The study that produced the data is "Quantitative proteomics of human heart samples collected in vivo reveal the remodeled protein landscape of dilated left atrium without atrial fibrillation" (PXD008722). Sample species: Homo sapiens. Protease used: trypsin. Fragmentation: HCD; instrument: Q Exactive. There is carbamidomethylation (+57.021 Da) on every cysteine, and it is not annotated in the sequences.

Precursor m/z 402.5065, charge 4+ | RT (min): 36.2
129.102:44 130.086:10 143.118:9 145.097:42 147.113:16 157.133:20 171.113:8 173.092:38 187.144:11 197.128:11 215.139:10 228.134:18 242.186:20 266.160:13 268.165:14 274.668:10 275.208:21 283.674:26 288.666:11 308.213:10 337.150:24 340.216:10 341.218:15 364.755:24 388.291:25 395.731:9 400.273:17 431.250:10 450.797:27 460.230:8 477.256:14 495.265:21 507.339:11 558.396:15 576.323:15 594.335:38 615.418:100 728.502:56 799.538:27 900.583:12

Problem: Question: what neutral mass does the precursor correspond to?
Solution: Neutral mass = 4 × (m/z − 1.00728) = 1605.997 Da.

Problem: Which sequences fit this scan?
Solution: KHGATVLTALGGILKK
Chance of being right: 99%

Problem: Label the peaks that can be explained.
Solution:
ion	m/z
y(6)	615.418
y(7)	728.502
y(1)-H2O	129.102
int(AT-CO)	145.097
int(AT)	173.092
b(6)	594.335
y(8)	799.538
y(9)^2	450.797
y(3)	388.291
y(7)^2	364.755
y(2)	275.208
b(5)	495.265
int(LK)	242.186
int(LGG)	228.134
y(8)^2	400.273
y(1)	147.113
int(LGGI)	341.218
b(6)-H2O	576.323
y(5)	558.396
b(5)-H2O	477.256
b(2)	266.160
y(9)	900.583
int(LT-CO)	187.144
y(10)^2	507.339
int(LT-H2O)	197.128
b(6)-H2O^2	288.666
b(9)-H2O^2	431.250
y(1)-NH3	130.086
y(6)^2	308.213
int(LT)	215.139
int(LG-CO)	143.118
b(8)-H2O^2	395.731
int(LG)	171.113

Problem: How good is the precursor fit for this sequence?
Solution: m/z calculated: 402.5055. Resulting error: +2.4 ppm.

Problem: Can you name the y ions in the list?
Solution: y1, y2, y3, y5, y6, y7, y8, y9 and y10.

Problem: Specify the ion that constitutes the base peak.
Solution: The peak at m/z 615.418 is the ion y(6), which here means the last 6 residues (GGILKK), charge 1+.